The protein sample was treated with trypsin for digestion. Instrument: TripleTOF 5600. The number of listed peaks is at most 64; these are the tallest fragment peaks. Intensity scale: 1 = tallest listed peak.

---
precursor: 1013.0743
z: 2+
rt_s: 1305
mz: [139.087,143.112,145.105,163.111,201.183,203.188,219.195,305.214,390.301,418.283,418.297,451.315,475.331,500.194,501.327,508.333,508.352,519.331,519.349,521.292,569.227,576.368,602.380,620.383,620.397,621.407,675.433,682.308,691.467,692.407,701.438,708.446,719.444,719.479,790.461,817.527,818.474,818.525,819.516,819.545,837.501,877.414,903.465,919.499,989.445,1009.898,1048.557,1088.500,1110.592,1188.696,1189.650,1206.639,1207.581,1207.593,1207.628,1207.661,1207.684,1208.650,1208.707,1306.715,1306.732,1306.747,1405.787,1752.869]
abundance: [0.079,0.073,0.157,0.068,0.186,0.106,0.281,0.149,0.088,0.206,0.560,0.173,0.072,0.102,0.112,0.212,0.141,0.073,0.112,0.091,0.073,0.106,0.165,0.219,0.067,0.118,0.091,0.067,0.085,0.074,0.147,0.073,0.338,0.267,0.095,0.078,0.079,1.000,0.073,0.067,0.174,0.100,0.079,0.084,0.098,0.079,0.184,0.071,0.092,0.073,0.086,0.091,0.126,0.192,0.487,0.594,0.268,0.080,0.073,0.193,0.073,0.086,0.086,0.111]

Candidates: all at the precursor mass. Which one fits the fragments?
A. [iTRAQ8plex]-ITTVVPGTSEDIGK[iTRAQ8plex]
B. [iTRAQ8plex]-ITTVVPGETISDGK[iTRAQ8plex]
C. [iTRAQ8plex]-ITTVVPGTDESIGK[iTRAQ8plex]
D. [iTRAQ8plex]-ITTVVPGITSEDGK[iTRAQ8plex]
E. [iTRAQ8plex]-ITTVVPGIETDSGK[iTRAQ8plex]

[iTRAQ8plex]-ITTVVPGTDESIGK[iTRAQ8plex], listed as C.

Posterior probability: 0.99
Identified fragments:
tag ion 305.214
a1 390.301
b1 418.297
y1 451.315
PGTDE internal 500.194
b2-H2O 501.327
y2 508.333
b2 519.349
b3-H2O 602.380
b3 620.397
y3 621.407
a4 691.467
b4-H2O 701.438
y4 708.446
b4 719.444
b5 818.525
y5-H2O 819.516
y5 837.501
y8 1110.592
b9 1188.696
y9-H2O 1189.650
y9 1207.661
y9 isotope 1208.650
y10 1306.715
y11 1405.787